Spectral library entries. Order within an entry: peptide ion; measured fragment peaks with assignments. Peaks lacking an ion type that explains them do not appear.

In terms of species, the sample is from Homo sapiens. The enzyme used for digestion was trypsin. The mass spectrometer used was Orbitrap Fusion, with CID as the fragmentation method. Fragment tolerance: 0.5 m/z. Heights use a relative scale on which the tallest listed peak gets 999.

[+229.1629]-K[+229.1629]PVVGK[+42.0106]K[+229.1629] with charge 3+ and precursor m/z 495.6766
294.31 539 b1++
376.23 516 y1+
442.15 999 b4++
449.93 457 y6++
470.61 344 b5++
546.50 224 y2+ or b6-H2O++
555.67 316 b6++
587.42 490 b1+
603.42 645 y3+
604.55 148 y3+ isotope
702.40 591 y4+
898.59 407 y6+
899.72 179 y6+ isotope
Confidence: 0.99

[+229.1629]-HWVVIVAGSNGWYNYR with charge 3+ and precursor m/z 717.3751
338.21 130 y2+
376.39 981 b4++
432.87 911 b5++
452.24 291 y3+
482.40 999 b6++
517.80 941 b7++
546.32 518 b8++
589.90 378 b9++
615.34 634 y4+
637.90 821 b10-H2O++
646.82 462 b10++
652.55 150 b3+
675.43 697 b11++
751.36 231 b4+
768.52 687 b12++
801.32 295 y5+
849.97 635 b13++
858.38 394 y6+
859.35 199 y6+ isotope
864.47 199 b5+
907.09 477 b14++
972.47 233 y7+
988.69 386 b15++
1187.49 157 y10+
Confidence: 0.99

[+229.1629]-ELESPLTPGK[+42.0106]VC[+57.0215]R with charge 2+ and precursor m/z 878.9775
331.28 117 a1+
359.15 317 b1+
472.17 316 b2+
573.28 210 a3+
601.30 954 b3+
660.43 192 a4+
688.24 750 b4+
758.29 934 y6+
785.22 94 b5+
859.40 232 y7+
870.10 546 precursor-H2O++
898.43 234 b6+
955.53 184 y8-NH3+
981.63 207 b7-H2O+
999.53 676 b7+
1069.60 978 y9+
1156.71 999 y10+
1285.81 321 y11+
1398.82 376 y12+
1582.89 98 b12+
Confidence: 0.99